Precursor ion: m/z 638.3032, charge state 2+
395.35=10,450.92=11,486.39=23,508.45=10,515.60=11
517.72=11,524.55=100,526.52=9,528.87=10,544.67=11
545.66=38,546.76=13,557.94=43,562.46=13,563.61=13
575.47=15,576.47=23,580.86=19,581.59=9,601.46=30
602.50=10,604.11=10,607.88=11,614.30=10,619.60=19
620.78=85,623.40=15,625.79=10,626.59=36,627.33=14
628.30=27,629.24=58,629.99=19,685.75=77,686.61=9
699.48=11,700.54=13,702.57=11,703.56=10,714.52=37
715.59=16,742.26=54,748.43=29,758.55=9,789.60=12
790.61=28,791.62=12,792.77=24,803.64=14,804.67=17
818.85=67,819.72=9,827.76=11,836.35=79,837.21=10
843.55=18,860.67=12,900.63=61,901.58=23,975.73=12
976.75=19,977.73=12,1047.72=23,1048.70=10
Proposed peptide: DLFGELDSSHR 99%
PTMs: none
Precursor error: +2.1 ppm
Intensity explained: 32%
Bond coverage: 6 of 10
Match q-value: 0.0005
Residues whose order the peaks leave open: D1-L2, S8-R11
Peak labels:
450.92 → y8 2+
486.39 → y4
524.55 → y9 2+
562.46 → b5
601.46 → y5
602.50 → y5 13C
629.24 → precursor-H2O 2+
714.52 → y6
715.59 → y6 13C
790.61 → b7
791.62 → b7 13C
843.55 → y7
900.63 → y8
901.58 → y8 13C
1047.72 → y9
1048.70 → y9 13C

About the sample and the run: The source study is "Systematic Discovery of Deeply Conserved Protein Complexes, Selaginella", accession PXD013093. The biological source of the sample is Selaginella moellendorffii. Conditions of this sample: run type: fraction series; material: green tissue; extract: native protein extract, size exclusion chromatography; fraction: SEC fraction 23. The digest was prepared with trypsin. Instrument used: Orbitrap Fusion Lumos. Fragments were measured at unit resolution, so match them within 0.5 m/z.